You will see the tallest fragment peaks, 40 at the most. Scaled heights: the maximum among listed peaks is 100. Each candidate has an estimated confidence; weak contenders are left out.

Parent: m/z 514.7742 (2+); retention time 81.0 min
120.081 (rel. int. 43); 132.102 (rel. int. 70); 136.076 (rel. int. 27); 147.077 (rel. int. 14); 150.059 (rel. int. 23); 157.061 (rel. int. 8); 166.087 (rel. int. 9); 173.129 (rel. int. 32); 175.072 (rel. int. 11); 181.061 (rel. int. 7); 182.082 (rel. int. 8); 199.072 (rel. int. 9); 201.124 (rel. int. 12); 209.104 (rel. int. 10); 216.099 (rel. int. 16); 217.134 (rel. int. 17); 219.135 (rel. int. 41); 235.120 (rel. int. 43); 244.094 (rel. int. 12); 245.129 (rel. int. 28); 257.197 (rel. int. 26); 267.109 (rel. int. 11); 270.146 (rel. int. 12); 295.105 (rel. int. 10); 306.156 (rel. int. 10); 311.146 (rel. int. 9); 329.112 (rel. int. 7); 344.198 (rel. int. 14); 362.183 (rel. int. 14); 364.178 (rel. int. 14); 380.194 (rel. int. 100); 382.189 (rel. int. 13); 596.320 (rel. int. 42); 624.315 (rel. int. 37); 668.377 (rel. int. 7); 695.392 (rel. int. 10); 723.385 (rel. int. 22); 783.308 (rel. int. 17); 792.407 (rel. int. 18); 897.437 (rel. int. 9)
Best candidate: LEHPFVSSI
Confidence: 99%
Modifications: none
Chemical formula: C48H73N11O14
Theoretical neutral mass: 1027.5338 Da
Error: +0.0 ppm
Bond coverage: 5 of 8
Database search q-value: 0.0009
Taxon: Homo sapiens
Neutral mass: 1027.534 Da
Assignments: 120.081 is imm F, 132.102 is y(1), 147.077 is int. SS-CO, 157.061 is int. SS-H2O, 175.072 is int. SS, 201.124 is y(2)-H2O, 217.134 is int. PF-CO, 219.135 is y(2), 235.120 is int. HP, 245.129 is int. PF, 267.109 is int. EH, 344.198 is int. PFV, 362.183 is b(3)-H2O, 380.194 is b(3), 382.189 is int. HPF, 596.320 is a(5), 624.315 is b(5), 695.392 is a(6), 723.385 is b(6), 792.407 is b(7)-H2O

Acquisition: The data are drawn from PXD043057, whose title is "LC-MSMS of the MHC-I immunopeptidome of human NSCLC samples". Species: Homo sapiens. The peptides were measured without protease digestion. Measured on orbitrap.